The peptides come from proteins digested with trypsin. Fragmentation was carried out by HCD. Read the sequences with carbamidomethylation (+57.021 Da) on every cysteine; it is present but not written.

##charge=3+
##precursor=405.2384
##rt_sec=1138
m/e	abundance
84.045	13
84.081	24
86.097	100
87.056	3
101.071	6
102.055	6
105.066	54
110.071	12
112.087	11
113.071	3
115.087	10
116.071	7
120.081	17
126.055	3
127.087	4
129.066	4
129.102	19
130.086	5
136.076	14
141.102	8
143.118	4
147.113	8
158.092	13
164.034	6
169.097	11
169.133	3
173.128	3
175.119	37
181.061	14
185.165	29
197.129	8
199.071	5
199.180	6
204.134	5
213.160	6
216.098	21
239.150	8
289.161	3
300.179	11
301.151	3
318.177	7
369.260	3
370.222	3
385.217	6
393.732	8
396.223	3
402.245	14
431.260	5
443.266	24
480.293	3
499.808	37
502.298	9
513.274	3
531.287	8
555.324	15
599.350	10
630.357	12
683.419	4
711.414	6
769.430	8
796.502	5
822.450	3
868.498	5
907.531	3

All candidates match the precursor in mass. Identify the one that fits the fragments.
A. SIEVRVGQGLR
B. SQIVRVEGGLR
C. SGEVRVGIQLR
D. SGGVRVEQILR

(B)

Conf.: firm
Labelled peaks: 86.097 = imm L/I, 175.119 = y(1), 499.808 = y(9)^2, 185.165 = int IV-CO, 443.266 = y(8)^2, 216.098 = b(2), 555.324 = y(10)-NH3^2, 402.245 = y(4), 158.092 = y(1)-NH3, 84.045 = imm E-H2O, 630.357 = y(6), 112.087 = imm R-NH3, 531.287 = y(5), 769.430 = y(7)-NH3, 393.732 = y(7)^2, 385.217 = y(4)-NH3, 101.071 = imm Q, 102.055 = imm E, 213.160 = int IV, 199.071 = b(2)-NH3, 868.498 = y(8)-NH3, 683.419 = b(6), 369.260 = int IVR, 513.274 = y(5)-H2O